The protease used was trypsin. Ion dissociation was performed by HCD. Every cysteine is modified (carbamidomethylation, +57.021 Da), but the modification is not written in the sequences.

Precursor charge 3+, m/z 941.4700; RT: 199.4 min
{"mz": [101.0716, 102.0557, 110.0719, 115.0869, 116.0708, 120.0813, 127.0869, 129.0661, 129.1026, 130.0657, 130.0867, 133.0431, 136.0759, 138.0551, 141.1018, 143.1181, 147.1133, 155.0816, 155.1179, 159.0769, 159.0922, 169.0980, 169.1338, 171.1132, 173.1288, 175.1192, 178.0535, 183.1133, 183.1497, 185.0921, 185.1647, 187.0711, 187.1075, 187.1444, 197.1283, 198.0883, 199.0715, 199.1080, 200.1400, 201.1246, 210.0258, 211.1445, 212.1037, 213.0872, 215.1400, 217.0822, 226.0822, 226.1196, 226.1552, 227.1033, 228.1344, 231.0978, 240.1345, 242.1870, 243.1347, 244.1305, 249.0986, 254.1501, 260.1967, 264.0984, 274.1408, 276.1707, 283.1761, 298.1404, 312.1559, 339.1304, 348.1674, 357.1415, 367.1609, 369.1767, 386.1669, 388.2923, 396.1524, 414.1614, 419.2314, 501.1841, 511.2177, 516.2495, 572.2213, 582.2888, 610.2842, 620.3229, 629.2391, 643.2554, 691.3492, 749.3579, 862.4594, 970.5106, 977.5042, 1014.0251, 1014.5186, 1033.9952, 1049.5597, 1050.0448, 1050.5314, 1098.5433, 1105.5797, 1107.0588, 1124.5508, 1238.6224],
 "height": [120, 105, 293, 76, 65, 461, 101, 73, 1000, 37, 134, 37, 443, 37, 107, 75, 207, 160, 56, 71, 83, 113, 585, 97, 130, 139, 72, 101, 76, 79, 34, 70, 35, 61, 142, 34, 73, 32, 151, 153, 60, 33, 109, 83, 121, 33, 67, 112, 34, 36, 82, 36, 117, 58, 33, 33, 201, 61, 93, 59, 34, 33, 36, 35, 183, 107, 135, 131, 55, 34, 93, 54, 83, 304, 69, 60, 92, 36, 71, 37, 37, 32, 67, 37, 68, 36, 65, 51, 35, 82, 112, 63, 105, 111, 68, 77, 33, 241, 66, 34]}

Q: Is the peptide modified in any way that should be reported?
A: Yes, the peptide carries cyclisation to pyroglutamate on the N-terminus.

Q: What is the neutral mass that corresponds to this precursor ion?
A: 2821.388 Da, found by subtracting 1.00728 from the m/z and multiplying the difference by 3.

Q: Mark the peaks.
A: immonium Q = 101.0716, immonium E = 102.0557, immonium F = 120.0813, y1-H2O+ = 129.1026, y1-NH3+ = 130.0867, immonium Y = 136.0759, y1+ = 147.1133, a2+ = 185.0921, internal GGP = 212.1037, b2+ = 213.0872, y2-H2O+ = 242.1870, internal GPV = 254.1501, y2+ = 260.1967, internal PVD = 312.1559, b4-H2O+ = 339.1304, b4+ = 357.1415, internal GPVD = 369.1767, a5+ = 386.1669, y3+ = 388.2923, b5-H2O+ = 396.1524, b5+ = 414.1614, b6+ = 511.2177, a7+ = 582.2888, b7+ = 610.2842, y15++ = 970.5106, y16++ = 1014.0251, y16++ 13C = 1014.5186, y18-NH3++ = 1098.5433, y18++ = 1107.0588

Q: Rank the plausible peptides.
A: (-17.03)-QTSGGPVDASSEYQQELERELFKLK - 0.99

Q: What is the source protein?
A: ATP synthase peripheral stalk subunit F6, mitochondrial (ATP5PF, P18859), residues 55 to 79.

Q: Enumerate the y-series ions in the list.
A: y1, y2, y3, y15, y16 and y18.